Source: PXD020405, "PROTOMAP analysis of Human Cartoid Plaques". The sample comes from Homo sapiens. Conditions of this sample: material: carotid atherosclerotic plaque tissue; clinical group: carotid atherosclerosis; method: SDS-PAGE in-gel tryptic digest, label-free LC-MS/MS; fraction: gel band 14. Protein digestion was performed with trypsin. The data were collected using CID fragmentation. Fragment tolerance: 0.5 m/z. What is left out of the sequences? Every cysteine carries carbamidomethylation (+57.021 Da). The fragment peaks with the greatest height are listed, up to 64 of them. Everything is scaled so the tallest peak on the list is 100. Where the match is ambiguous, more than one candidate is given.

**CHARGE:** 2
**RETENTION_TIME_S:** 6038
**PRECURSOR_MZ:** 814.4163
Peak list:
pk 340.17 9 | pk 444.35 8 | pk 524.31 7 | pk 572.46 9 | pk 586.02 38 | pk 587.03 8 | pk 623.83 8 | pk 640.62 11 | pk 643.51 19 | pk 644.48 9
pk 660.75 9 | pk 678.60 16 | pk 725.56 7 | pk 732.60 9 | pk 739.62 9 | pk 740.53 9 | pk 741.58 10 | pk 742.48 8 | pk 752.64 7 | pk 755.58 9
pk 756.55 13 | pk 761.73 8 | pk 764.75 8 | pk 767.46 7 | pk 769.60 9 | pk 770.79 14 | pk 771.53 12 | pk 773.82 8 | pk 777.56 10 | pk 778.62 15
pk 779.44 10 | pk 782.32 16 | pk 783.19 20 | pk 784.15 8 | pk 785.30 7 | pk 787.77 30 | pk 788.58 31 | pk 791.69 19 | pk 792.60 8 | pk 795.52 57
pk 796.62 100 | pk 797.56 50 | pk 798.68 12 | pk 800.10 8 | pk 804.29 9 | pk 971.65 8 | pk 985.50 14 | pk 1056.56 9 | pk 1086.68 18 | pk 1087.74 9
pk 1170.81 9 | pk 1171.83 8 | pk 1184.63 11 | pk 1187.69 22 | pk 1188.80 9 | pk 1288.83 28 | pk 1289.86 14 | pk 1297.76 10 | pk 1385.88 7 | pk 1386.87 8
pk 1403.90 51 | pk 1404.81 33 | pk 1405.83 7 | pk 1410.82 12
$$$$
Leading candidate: SHDTTS[+27.9949]NTLAQLLAK (confidence 90%)
Molecular formula: C68H114N20O26; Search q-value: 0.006; Residues whose order the peaks leave open: S1-H2, N7-T8
Interpreted peaks: 444.35 y4 | 572.46 y5 | 643.51 y6 | 756.55 y7 | 971.65 y9 | 1086.68 y10 | 1187.69 y11 | 1288.83 y12 | 1403.90 y13 | 340.17 b3 | 985.50 b9 | 1056.56 b10 | 1184.63 b11 | 1297.76 b12 | 1410.82 b13 | 741.58 b14(2+) | 1385.88 y13-H2O | 524.31 b5-H2O | 644.48 y6 iso1 | 1087.74 y10 iso1 | 1188.80 y11 iso1 | 1289.86 y12 iso1 | 1404.81 y13 iso1